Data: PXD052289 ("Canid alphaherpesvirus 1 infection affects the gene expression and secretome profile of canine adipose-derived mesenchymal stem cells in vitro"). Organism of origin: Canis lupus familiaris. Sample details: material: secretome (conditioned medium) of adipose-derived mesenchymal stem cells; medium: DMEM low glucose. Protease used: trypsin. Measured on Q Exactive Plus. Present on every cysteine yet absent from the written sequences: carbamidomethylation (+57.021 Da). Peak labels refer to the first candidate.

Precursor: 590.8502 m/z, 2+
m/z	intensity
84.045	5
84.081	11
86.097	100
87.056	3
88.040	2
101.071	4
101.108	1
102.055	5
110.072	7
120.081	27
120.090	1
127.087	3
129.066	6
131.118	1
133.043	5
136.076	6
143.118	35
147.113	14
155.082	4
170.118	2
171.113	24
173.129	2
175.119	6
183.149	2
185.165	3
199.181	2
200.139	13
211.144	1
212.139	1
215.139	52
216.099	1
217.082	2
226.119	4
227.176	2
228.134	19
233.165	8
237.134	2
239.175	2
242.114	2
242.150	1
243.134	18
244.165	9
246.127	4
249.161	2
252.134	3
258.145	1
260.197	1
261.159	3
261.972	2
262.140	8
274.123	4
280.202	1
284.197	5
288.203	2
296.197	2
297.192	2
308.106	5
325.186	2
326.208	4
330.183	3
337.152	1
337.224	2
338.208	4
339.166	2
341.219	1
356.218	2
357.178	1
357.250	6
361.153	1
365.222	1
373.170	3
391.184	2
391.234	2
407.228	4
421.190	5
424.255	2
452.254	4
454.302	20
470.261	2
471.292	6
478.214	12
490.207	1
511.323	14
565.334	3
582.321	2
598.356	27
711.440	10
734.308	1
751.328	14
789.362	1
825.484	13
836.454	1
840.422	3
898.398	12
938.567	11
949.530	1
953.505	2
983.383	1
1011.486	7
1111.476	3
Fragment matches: [(147.113, "y1"), (260.197, "y2"), (357.250, "y3"), (454.302, "y4"), (511.323, "y5"), (598.356, "y6"), (711.440, "y7"), (825.484, "y8"), (938.567, "y9"), (243.134, "b2"), (356.218, "b3"), (470.261, "b4"), (338.208, "b3-H2O"), (452.254, "b4-H2O"), (565.334, "b5-H2O"), (102.055, "a1"), (215.139, "a2"), (127.087, "int. GP-CO"), (155.082, "int. GP"), (183.149, "int. PL-CO"), (199.181, "int. IL-CO"), (200.139, "int. LN-CO"), (211.144, "int. PL"), (227.176, "int. IL"), (228.134, "int. LN"), (242.114, "int. SGP"), (252.134, "int. GPP"), (258.145, "int. ISG"), (339.166, "int. SGPP"), (341.219, "int. ILN"), (84.045, "imm(E-H2O)"), (84.081, "imm(K-NH3)"), (86.097, "imm(L/I)"), (87.056, "imm(N)"), (101.108, "imm(K)")]
Match: EILNISGPPLK
Assignment confidence: confident
Other possibilities: none in contention
Calculated mass: 1179.6863 Da; Share of listed intensity explained: 55%; Backbone bonds with an ion: 9 of 10; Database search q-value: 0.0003; Organism: Canis lupus; Neutral mass: 1179.686 Da; Order taken from the database: E1-I2